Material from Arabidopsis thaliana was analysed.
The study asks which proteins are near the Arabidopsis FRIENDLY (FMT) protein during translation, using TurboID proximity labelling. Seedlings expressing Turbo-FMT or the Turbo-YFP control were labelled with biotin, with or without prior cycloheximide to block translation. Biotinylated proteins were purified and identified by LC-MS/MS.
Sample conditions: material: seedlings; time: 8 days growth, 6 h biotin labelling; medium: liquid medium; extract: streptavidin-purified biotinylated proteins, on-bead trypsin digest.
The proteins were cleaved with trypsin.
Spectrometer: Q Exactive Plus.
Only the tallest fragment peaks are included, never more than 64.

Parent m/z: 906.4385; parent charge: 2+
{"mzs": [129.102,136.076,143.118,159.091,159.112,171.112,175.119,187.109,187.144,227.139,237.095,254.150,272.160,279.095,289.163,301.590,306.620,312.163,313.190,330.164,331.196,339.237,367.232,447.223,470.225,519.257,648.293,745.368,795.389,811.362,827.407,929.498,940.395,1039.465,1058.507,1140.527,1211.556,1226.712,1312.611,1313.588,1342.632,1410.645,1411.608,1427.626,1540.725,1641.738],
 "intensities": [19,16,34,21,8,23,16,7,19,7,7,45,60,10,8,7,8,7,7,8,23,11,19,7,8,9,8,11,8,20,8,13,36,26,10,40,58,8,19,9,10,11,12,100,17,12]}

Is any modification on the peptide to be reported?
Yes. To report: deamidation on N5.

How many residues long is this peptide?
16 residues.

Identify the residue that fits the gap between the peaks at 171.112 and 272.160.
Difference 101.048, in line with threonine (T) (residue mass 101.048).

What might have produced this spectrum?
GITIN[+0.9840]TATVEYETENR 98%

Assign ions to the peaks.
| m/z | ion |
|---|---|
| 1427.63 | y12 |
| 272.16 | b3 |
| 1211.56 | y10 |
| 254.15 | b3-H2O |
| 1140.53 | y9 |
| 940.40 | y7 |
| 143.12 | a2 |
| 1039.47 | y8 |
| 171.11 | b2 |
| 811.36 | y6 |
| 1312.61 | y11 |
| 367.23 | b4-H2O |
| 1540.73 | y13 |
| 136.08 | Y immonium |
| 175.12 | y1 |
| 1641.74 | y14 |
| 519.26 | y4 |
| 648.29 | y5 |
| 330.16 | int TIN[+0.9840] |
| 289.16 | y2 |

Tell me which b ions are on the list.
b2 and b3.